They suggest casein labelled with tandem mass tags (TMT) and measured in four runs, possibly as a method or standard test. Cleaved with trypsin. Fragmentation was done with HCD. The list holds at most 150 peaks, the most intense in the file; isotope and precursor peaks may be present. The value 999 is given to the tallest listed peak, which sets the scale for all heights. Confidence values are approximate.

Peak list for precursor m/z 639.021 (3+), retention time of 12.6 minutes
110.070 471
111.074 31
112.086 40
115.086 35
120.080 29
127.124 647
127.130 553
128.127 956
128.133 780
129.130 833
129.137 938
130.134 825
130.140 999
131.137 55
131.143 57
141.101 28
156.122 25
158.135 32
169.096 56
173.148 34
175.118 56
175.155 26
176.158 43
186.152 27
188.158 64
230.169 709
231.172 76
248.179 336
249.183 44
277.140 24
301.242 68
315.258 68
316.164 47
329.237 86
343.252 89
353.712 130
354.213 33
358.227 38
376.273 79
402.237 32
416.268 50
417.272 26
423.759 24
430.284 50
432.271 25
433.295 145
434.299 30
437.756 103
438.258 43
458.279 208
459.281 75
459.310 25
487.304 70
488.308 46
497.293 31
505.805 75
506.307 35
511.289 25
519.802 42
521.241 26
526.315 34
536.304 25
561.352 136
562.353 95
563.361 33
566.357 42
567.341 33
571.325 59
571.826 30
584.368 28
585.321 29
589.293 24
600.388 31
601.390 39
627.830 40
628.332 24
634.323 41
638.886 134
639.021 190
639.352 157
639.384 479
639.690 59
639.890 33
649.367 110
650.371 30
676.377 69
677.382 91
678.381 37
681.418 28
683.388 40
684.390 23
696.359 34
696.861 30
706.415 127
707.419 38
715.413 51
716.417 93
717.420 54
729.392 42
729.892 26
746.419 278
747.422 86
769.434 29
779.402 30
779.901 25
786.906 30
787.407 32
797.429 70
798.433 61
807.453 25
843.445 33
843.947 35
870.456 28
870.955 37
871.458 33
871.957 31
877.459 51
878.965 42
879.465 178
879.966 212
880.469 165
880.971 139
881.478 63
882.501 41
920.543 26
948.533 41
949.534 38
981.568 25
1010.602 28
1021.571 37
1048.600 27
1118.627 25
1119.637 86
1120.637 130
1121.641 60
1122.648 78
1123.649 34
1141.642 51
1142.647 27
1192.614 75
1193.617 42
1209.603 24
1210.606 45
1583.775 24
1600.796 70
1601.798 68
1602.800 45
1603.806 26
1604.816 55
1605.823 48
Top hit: [TMT6plex]-LSHRPAFMPSEGK[TMT6plex]
Match confidence: very strong
PTMs: a TMT 6/10/11-plex tag on the N-terminus and a TMT 6/10/11-plex tag on K13
Share of listed intensity explained: 64%
Bond coverage: 9 of 12
Neutral mass: 1914.041 Da
Labelled peaks: 376.273 is y1, 433.295 is y2, 649.367 is y4, 746.419 is y5, 877.459 is y6, 1192.614 is y9, 786.906 is y12 2+, 343.252 is b1, 430.284 is b2, 567.341 is b3, 519.802 is b7 2+, 585.321 is b8 2+, 416.268 is y2-NH3, 729.392 is y5-NH3, 706.415 is b4-NH3, 353.712 is b4-NH3 2+, 402.237 is b5-NH3 2+, 437.756 is b6-NH3 2+, 1021.571 is b7-NH3, 511.289 is b7-NH3 2+, 315.258 is a1, 639.021 is parent 3+, 316.164 is int. PAF, 110.070 is imm. H, 112.086 is imm. R-NH3, 120.080 is imm. F, 230.169 is whole tag, 127.124 is reporter, 127.130 is reporter, 128.127 is reporter, 128.133 is reporter, 129.130 is reporter, 129.137 is reporter, 130.134 is reporter, 130.140 is reporter, 131.137 is reporter, 131.143 is reporter, 111.074 is imm. H iso1, 231.172 is whole tag iso1, 354.213 is b4-NH3 2+ iso1, 417.272 is y2-NH3 iso1, 434.299 is y2 iso1, 438.258 is b6-NH3 2+ iso1, 639.352 is parent 3+ iso1, 639.690 is parent 3+ iso2, 650.371 is y4 iso1, 707.419 is b4-NH3 iso1, 747.422 is y5 iso1, 787.407 is y12 2+ iso1, 1193.617 is y9 iso1